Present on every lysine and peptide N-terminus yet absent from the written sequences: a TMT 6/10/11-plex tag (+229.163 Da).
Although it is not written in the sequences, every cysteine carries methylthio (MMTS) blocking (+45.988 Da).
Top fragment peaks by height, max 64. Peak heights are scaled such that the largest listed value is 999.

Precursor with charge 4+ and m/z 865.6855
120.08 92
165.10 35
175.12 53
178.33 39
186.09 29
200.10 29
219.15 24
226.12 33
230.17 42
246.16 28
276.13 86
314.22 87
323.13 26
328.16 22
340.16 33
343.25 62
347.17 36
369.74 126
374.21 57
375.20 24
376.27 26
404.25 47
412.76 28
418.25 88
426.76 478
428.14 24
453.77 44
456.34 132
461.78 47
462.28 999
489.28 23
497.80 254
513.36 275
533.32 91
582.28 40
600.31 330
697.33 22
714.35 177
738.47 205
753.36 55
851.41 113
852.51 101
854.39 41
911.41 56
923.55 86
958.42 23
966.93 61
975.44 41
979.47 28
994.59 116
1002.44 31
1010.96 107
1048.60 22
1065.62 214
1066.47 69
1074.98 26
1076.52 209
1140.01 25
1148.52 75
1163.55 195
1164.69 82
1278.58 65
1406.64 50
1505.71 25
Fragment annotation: y5 = 600.31 | b3 = 513.36 | b9 = 1065.62 | y9 = 1076.52 | b5 = 738.47 | y10 = 1163.55 | y6 = 714.35 | b2 = 456.34 | b8 = 994.59 | y7 = 851.41 | y18^2 = 1010.96 | b6 = 852.51 | imm. F = 120.08 | b7 = 923.55 | int(FQ) = 276.13 | b10 = 1164.69 | y20^2 = 1148.52 | y19-NH3^2 = 1066.47 | y11 = 1278.58 | b1 = 343.25 | y17-NH3^2 = 966.93 | y3 = 374.21 | y16^2 = 911.41 | y13^2 = 753.36 | y1 = 175.12 | y12 = 1406.64 | tag ion = 230.17 | y17^2 = 975.44 | y15^2 = 854.39 | y10^2 = 582.28 | int(FQA) = 347.17 | int(PQ) = 226.12 | int(PQN) = 340.16 | y18-NH3^2 = 1002.44 | int(NA) = 186.09 | int(QA) = 200.10 | y8 = 979.47 | y2 = 246.16 | y19^2 = 1074.98 | y13 = 1505.71 | y20-NH3^2 = 1140.01 | int(VFQ) = 375.20 | y6-NH3 = 697.33 | int(QAQ) = 328.16 | b9-NH3 = 1048.60
Call: LLGPQNAAAVFQAQNSDVQDSPQHNPEQAR [confident, 99%]
Cleavages seen: 26 of 29
Source protein: Myotilin (Myot, Q9JIF9)
Organism: Mus musculus
Order not shown by the fragments: P4-Q5, S16-D17, P26-E27

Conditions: The sample comes from Mus musculus. Recorded for this sample: strain: C57BL/6J; material: quadriceps muscle; extract: TiO2 phosphopeptide enrichment (acetyl-lysine flow-through); sex: male; mixed groups: young, aged, aged + Corylin, pooled reference. Digestion of the proteins employed trypsin. Analysis was carried out on Orbitrap Fusion Lumos.